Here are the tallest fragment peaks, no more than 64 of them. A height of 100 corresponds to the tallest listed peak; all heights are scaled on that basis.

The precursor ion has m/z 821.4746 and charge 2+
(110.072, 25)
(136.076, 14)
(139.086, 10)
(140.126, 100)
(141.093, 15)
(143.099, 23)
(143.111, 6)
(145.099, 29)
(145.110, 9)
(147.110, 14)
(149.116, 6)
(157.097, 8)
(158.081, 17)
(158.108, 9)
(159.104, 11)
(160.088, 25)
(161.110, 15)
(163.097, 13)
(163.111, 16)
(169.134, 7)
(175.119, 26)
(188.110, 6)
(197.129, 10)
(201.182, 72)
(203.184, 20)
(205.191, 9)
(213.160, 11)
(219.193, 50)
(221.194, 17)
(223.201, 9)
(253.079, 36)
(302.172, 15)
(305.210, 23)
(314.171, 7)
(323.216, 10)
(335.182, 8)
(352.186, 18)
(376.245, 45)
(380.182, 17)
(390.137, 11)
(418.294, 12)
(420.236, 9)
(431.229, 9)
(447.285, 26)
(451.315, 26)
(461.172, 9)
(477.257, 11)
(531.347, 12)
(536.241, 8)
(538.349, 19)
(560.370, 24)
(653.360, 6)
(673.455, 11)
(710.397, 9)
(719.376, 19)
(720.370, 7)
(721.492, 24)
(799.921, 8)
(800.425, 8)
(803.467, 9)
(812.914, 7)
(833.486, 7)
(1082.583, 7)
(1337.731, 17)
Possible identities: {"[iTRAQ8plex]-AAIIC[Carbamidomethyl]VGDK[iTRAQ8plex]S": "85%"}
Modified residues: an iTRAQ 8-plex tag on the N-terminus, carbamidomethylation on C5 and an iTRAQ 8-plex tag on K9 | Chemical formula: C57[13C]14H124N18[15N]2O21S | Theoretical neutral mass: 1640.9381 Da
Assigned peaks: [(538.349, "y2"), (710.397, "y4"), (1082.583, "y7"), (376.245, "b1"), (447.285, "b2"), (560.370, "b3"), (673.455, "b4"), (833.486, "b5"), (305.210, "intact tag")]

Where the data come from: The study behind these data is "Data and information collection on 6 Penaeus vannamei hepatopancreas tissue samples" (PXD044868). Sample organism: Penaeus vannamei. Experimental condition: material: hepatopancreas; treatment: white spot syndrome virus infection; time: 12 h post infection. For digestion, trypsin was used. MS/MS acquired on Q Exactive HF.